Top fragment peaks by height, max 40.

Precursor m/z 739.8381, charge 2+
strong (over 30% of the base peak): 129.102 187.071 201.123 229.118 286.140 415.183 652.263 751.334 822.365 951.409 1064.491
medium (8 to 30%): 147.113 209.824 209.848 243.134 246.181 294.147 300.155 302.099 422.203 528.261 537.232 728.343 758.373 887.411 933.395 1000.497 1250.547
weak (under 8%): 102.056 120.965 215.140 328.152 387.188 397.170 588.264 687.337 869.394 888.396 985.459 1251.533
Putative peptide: DLGEIEAVDDQM[Oxidation]K, 99%
PTMs: oxidation on M12
Chemical formula: C60H99N15O26S
Calculated mass: 1477.6606 Da
Error: +0.7 ppm
Explained intensity: 86%
Residues whose order the peaks leave open: D1-L2
Peak identities:
m/z 102.056: E immonium
m/z 129.102: y1-H2O
m/z 147.113: y1
m/z 187.071: internal-GE
m/z 201.123: a2
m/z 215.140: internal-EI-CO
m/z 229.118: b2
m/z 243.134: internal-EI
m/z 286.140: b3
m/z 294.147: y2
m/z 300.155: internal-LGE
m/z 387.188: a4
m/z 397.170: b4-H2O
m/z 415.183: b4
m/z 422.203: y3
m/z 528.261: b5
m/z 537.232: y4
m/z 588.264: y10-H2O++
m/z 652.263: y5
m/z 728.343: b7
m/z 751.334: y6
m/z 822.365: y7
m/z 887.411: y8-CH4SO
m/z 933.395: y8-H2O
m/z 951.409: y8
m/z 1000.497: y9-CH4SO
m/z 1064.491: y9
m/z 1250.547: y11

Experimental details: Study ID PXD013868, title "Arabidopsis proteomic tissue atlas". In terms of species, the sample is from Arabidopsis thaliana. Experimental condition: strain: Columbia-0; genotype: wild type. Cleavage enzyme: trypsin. Instrument: Q Exactive HF (fragmentation by HCD).